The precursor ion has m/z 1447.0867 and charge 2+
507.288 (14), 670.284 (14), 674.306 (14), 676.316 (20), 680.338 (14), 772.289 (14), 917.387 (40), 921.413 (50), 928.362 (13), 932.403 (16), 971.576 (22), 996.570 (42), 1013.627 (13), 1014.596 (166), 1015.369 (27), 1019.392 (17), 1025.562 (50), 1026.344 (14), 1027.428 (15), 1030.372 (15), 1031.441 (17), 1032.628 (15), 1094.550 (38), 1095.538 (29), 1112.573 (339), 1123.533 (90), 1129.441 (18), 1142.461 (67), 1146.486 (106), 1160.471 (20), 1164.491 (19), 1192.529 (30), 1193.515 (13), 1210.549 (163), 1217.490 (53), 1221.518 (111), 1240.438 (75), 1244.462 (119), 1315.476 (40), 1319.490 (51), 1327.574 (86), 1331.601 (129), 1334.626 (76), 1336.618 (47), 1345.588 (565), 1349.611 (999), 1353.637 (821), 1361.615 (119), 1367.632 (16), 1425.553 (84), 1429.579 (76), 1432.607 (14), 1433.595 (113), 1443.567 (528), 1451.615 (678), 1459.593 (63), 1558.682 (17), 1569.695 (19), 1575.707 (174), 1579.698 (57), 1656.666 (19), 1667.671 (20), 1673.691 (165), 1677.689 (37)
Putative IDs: not identified

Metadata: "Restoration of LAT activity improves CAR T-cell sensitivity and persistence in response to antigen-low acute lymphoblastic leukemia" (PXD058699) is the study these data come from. The sample was taken from Homo sapiens. SDS/TCEP lysis, SP3 digestion with Lys-C/trypsin, TiO2 then Fe-NTA phosphopeptide enrichment, high-pH C18 fractionation into 12 concatenated fractions; SILAC (light/medium/heavy) analysed on Q Exactive HF-X. For digestion, trypsin was used. Instrument of acquisition: Q Exactive HF-X. Fragment m/z values are singly charged equivalents where a charge could be assigned, and as recorded otherwise.